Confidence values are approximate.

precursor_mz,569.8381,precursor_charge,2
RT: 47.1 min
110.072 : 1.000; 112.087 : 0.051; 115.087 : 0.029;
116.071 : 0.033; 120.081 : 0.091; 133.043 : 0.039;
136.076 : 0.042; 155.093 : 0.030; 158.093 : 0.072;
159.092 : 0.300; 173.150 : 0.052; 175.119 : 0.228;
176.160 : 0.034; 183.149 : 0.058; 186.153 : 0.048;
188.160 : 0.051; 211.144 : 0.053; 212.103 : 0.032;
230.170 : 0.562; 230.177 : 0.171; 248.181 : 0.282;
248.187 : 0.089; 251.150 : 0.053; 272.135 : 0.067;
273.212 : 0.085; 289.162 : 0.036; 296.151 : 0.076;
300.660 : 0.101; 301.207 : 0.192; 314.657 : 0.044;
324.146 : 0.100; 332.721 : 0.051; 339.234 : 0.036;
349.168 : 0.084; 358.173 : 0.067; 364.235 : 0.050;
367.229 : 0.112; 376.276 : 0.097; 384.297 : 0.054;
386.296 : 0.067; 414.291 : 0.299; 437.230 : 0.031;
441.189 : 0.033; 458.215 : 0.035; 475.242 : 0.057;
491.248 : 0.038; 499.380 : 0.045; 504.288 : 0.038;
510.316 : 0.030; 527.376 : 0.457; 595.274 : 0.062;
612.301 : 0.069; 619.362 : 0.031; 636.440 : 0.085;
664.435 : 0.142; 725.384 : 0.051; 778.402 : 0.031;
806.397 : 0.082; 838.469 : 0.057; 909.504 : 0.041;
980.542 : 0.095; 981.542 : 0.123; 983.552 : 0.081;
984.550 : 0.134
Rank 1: [+229.1629]-ALLHWNR
Posterior probability: 0.99
Modified residues: a TMT 6/10/11-plex tag on the N-terminus
Monoisotopic mass: 1137.6610 Da
Error: +0.6 ppm
Share of listed intensity explained: 64%
Bond coverage: 6 of 6
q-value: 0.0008
Observed mass: 1137.662 Da
Stretches of unproven order: none
Assignments:
110.072 immonium H
112.087 immonium R-NH3
158.093 y1-NH3
159.092 immonium W
175.119 y1
230.170 whole tag
251.150 internal LH
272.135 y2-NH3
273.212 a1
289.162 y2
296.151 internal HW-CO
301.207 b1
324.146 internal HW
332.721 b4++
364.235 internal LLH
386.296 a2
414.291 b2
437.230 internal LHW
458.215 y3-NH3
475.242 y3
499.380 a3
527.376 b3
595.274 y4-NH3
612.301 y4
636.440 a4
664.435 b4
725.384 y5
838.469 y6

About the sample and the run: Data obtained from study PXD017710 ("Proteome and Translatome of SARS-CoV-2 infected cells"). The sample comes from Homo sapiens. Experimental condition: run type: fraction series; material: cells; fraction: 8. Proteins were cut into peptides with trypsin. Which instrument and fragmentation? Q Exactive HF and HCD.